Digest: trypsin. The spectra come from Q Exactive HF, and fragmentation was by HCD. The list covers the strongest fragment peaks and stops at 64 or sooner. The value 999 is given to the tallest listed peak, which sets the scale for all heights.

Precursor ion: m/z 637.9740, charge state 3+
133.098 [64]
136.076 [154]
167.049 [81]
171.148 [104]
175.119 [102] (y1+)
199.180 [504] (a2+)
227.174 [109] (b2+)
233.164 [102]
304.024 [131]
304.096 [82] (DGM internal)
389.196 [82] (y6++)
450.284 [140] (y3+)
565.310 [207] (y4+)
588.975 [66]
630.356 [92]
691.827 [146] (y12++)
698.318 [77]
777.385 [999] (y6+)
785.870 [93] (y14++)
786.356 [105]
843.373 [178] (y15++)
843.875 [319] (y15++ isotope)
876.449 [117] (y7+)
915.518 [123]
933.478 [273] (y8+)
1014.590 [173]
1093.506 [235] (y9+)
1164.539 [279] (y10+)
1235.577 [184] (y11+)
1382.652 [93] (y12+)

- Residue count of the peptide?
  Its length is 17 residues.

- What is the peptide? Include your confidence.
  LLDGMFAAC[+57.0215]GVPDDKFR
Confidence in the match: 0.99

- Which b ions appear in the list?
  b2.

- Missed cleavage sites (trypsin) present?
  Missed sites: 1, after K15.

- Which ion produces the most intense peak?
  At m/z 777.385: y6+, corresponding to the last 6 residues (PDDKFR), charge 1+.